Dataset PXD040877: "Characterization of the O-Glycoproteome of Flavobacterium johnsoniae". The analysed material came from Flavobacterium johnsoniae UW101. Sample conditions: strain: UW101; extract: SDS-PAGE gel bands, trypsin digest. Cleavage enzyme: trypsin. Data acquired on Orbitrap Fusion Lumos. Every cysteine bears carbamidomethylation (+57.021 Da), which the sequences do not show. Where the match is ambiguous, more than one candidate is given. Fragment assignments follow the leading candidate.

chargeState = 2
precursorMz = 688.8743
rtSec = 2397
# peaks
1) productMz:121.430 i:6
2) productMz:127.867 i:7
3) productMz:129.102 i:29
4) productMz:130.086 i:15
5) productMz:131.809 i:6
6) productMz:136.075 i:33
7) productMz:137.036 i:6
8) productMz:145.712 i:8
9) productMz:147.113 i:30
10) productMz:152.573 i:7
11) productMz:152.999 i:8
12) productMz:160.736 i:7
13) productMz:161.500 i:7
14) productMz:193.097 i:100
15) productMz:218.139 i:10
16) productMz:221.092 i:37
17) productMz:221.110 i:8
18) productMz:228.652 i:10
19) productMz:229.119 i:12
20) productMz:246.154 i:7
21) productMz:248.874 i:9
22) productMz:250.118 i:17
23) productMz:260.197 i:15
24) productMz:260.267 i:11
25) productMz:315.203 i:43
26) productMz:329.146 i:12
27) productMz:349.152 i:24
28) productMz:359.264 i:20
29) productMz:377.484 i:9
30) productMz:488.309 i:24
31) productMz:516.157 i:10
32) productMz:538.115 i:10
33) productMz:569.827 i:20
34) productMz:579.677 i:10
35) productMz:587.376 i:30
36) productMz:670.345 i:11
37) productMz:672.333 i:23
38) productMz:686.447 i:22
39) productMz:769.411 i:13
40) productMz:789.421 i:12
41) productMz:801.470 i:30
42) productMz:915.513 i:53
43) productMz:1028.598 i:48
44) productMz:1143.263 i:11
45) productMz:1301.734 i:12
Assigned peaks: {"147.113": "y1", "260.197": "y2", "359.264": "y3", "488.309": "y4", "587.376": "y5", "686.447": "y6", "801.470": "y7", "915.513": "y8", "1028.598": "y9", "221.092": "b2", "349.152": "b3", "129.102": "y1-H2O", "130.086": "y1-NH3", "569.827": "y10-H2O^2", "193.097": "a2", "229.119": "int VE", "329.146": "int NDV", "136.075": "immonium Y"}
Leading candidate: GYQLNDVVEVLK (almost certain)
Mods: none | Elemental formula: C62H101N15O20 | Calculated mass: 1375.7347 Da | Mass error: -0.5 ppm | Precursor neutral mass: 1375.734 Da | Order not fixed by the main ion series: G1-Y2